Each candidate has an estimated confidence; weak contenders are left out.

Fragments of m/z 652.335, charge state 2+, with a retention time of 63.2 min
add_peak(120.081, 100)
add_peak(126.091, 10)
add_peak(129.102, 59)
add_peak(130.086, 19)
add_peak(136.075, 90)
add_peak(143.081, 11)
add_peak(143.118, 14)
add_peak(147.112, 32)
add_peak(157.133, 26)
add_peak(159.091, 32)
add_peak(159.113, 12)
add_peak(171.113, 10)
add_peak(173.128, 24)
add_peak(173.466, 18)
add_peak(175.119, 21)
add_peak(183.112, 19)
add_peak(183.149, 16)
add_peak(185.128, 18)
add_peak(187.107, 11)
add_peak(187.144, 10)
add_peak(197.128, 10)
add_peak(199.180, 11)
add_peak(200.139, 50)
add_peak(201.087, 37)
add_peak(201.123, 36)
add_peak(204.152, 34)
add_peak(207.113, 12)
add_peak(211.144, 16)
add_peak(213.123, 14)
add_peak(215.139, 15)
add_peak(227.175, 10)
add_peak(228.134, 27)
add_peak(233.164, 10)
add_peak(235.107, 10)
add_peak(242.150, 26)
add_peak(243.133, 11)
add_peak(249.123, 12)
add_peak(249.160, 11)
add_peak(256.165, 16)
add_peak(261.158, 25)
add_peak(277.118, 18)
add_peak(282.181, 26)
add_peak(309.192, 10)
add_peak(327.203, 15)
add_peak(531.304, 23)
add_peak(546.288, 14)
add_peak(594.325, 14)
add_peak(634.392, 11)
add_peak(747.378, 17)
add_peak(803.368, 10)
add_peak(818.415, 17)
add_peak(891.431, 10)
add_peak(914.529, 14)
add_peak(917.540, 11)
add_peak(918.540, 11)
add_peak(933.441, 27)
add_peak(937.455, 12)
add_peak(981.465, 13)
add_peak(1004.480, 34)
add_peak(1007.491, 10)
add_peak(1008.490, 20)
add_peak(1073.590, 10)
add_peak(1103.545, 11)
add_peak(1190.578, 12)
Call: ISVADATDWLGR 99%
PTMs: none
Calculated mass: 1302.6568 Da
Matched intensity: 23%
Bonds covered: 8 of 11
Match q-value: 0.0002
Residues the ladder does not order: T7-D8, W9-G11
Identified fragments: 159.09 -> immonium W; 173.13 -> a2; 175.12 -> y1; 183.11 -> b2-H2O; 201.12 -> b2; 282.18 -> b3-H2O; 531.30 -> y4; 747.38 -> y6; 818.42 -> y7; 933.44 -> y8; 1004.48 -> y9; 1103.55 -> y10; 1190.58 -> y11

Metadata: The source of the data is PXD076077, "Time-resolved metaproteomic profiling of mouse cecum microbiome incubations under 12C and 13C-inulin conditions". Protease: trypsin. The instrument was Orbitrap Fusion, and the fragmentation method was HCD.